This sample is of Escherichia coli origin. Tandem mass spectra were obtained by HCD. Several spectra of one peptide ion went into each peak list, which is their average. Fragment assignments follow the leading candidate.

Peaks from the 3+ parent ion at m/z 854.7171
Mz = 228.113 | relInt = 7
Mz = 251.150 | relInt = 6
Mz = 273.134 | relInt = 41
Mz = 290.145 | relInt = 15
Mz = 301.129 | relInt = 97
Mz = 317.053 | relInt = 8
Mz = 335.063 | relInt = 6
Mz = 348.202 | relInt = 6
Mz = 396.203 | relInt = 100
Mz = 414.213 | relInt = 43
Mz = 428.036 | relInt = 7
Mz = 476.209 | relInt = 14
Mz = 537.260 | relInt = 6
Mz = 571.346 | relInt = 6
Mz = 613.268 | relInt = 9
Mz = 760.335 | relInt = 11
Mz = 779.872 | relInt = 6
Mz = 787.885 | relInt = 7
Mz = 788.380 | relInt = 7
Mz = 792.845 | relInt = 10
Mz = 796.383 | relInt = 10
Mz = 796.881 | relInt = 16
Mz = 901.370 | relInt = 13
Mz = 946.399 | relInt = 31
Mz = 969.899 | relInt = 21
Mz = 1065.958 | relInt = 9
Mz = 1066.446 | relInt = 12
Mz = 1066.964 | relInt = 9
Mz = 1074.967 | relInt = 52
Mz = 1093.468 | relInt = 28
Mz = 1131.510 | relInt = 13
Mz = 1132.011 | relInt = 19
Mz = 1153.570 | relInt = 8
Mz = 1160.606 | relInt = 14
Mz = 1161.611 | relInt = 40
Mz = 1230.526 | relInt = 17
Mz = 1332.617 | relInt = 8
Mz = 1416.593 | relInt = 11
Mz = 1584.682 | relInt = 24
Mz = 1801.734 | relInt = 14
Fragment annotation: 290.15 y2 +DR; 476.21 y4 +GE; 613.27 y5 +H; 760.34 y6 +F; 946.40 y8 +GE; 1093.47 y9 +F; 1230.53 y10 +H; 1416.59 y12 +GE; 1584.68 y14 +PA; 792.85 y14++; 1801.73 y16 +GC(+57.02); 901.37 y16++; 969.90 y17++ +H; 1074.97 y19++ +PL; 1131.51 y20++ +I; 301.13 b2 +HY; 414.21 b3 +I; 1332.62 b12; 1065.96 y19-H2O++; 1066.45 y19-NH3++; 396.20 b3-H2O; 273.13 a2; 251.15 int LH; 348.20 int PLH; 1066.96 y19-NH3++ 13C; 1132.01 y20++ 13C
Rank 1: HYIPLHGC(+57.02)PAGEHFGEFHGEDR 99%
Matched intensity: 81%; Backbone bonds with an ion: 13 of 21; Protein match: dTDP-4-amino-4,6-dideoxygalactose transaminase (wecE, P27833); Residues: 320-341; Taxon: Escherichia coli; Order not shown by the fragments: H1-Y2, P4-L5, G7-C8, P9-A10, G11-E12, G15-E16, G19-E20, D21-R22